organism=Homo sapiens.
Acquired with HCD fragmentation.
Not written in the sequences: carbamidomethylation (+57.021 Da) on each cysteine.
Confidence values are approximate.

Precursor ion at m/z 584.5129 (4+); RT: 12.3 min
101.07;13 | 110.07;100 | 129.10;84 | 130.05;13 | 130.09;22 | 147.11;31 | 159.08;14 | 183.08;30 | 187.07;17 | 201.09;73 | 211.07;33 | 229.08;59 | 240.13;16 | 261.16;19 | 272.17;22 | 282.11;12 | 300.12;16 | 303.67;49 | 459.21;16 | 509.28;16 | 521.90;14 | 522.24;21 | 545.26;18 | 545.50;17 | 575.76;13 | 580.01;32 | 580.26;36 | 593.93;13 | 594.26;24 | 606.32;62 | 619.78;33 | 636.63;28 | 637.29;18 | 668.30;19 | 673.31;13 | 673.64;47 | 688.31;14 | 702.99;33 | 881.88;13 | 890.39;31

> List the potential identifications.
(+42.01)-DAAQKTDTSHHDQDHPTFNK
Probability correct: 0.99

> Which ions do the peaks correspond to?
110.07 imm(H), 129.10 y1-H2O, 201.09 a2, 606.32 y5, 229.08 b2, 303.67 y5++, 580.26 prec-NH3++++, 619.78 y10++, 211.07 b2-H2O, 702.99 y18+++, 580.01 prec-H2O++++, 890.39 y15++, 147.11 y1, 636.63 y16+++, 594.26 y15+++ isotope, 130.09 y1-NH3, 522.24 y13+++ isotope, 261.16 y2, 545.26 y19++++, 459.21 y11+++, 300.12 b3, 509.28 y4, 521.90 y13+++, 688.31 y11++, 101.07 imm(Q), 130.05 a1, 593.93 y15+++, 881.88 y15-NH3++, 282.11 b3-H2O